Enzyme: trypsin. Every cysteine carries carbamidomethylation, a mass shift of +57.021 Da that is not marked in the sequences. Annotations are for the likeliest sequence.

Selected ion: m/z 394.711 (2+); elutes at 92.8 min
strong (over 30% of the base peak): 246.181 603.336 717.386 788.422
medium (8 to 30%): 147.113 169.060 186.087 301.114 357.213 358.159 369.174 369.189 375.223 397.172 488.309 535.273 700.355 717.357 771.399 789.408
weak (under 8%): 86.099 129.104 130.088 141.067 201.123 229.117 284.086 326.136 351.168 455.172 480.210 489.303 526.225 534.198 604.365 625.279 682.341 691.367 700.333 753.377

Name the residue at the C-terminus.
That is lysine (K).

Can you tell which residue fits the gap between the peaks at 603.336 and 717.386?
The separation is 114.050, consistent with asparagine (N) at residue mass 114.043.

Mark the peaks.
603.336 y5, 717.386 y6, 246.181 y2, 700.355 y6-NH3, 488.309 y4, 186.087 b2, 357.213 y3-H2O, 375.223 y3, 147.113 y1, 358.159 internal DLE, 169.060 b2-NH3, 397.172 b4-NH3, 301.114 b3, 229.117 internal DL, 201.123 internal DL-CO, 284.086 b3-NH3, 130.088 y1-NH3, 625.279 b6-NH3, 129.104 y1-H2O

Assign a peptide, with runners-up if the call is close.
ANDLEVK [0.99]

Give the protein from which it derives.
Copper resistance determinant CrdA (crdA, A0ABD7CEE9, Helicobacter pylori), residues 27 to 33; number of other genes with the same peptide: 17.

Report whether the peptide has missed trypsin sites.
None.